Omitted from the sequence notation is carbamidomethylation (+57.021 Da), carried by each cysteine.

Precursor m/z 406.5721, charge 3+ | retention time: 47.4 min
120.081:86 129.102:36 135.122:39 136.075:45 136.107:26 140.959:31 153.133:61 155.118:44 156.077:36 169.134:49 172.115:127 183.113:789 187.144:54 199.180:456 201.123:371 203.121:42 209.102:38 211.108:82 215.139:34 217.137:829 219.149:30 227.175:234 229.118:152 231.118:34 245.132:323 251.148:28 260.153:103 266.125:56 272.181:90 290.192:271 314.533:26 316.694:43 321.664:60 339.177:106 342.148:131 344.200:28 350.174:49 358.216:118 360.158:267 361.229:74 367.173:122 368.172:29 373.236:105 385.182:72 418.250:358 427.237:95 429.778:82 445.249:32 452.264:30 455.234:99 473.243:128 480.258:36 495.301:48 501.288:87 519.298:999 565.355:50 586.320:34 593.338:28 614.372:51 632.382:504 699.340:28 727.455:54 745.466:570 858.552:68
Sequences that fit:
- EVMILITGAHK(+6), near certain
Molecular formula: C48[13C]6H94N14O15S
Calculated monoisotopic mass: 1216.6945 Da
Matched intensity: 79%
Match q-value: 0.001
Annotation:
120.081 86 ?
129.102 36 ?
135.122 39 y1-H2O
136.075 45 ?
136.107 26 y1-NH3
140.959 31 ?
153.133 61 y1
155.118 44 ?
156.077 36 ?
169.134 49 ?
172.115 127 ?
183.113 789 ?
187.144 54 int IT-CO
199.180 456 int IL-CO
201.123 371 a2
203.121 42 int VM-CO
209.102 38 int AH
211.108 82 b2-H2O
215.139 34 int IT
217.137 829 int MI-CO
219.149 30 ?
227.175 234 int IL
229.118 152 b2
231.118 34 int VM
245.132 323 int MI
251.148 28 y5-H2O++
260.153 103 y5++
266.125 56 int GAH
272.181 90 y2-H2O
290.192 271 y2
314.533 26 ?
316.694 43 y6++
321.664 60 ?
339.177 106 ?
342.148 131 b3-H2O
344.200 28 y3-NH3
350.174 49 ?
358.216 118 int MIL
360.158 267 b3
361.229 74 y3
367.173 122 int TGAH
368.172 29 int TGAH isotope
373.236 105 y7++
385.182 72 ?
418.250 358 y4
427.237 95 ?
429.778 82 y8++
445.249 32 a4
452.264 30 ?
455.234 99 b4-H2O
473.243 128 b4
480.258 36 ?
495.301 48 y9++
501.288 87 y5-H2O
519.298 999 y5
565.355 50 ?
586.320 34 ?
593.338 28 ?
614.372 51 y6-H2O
632.382 504 y6
699.340 28 ?
727.455 54 y7-H2O
745.466 570 y7
858.552 68 y8

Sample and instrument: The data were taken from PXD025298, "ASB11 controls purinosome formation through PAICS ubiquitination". Biological source: Homo sapiens. The sample: material: kidney cells; treatment: proteasome inhibitor MG132; dose: 1 mM; time: 16 hours; medium: SILAC DMEM with 10% dialyzed fetal bovine serum; extract: K-ε-GG ubiquitin remnant peptide enrichment; method: SILAC (heavy Arg10/Lys6 vs light), Orbitrap Elite; silac mix: ASB11 overexpression (heavy) vs empty vector (light). The protease here was trypsin. Fragmentation type: HCD.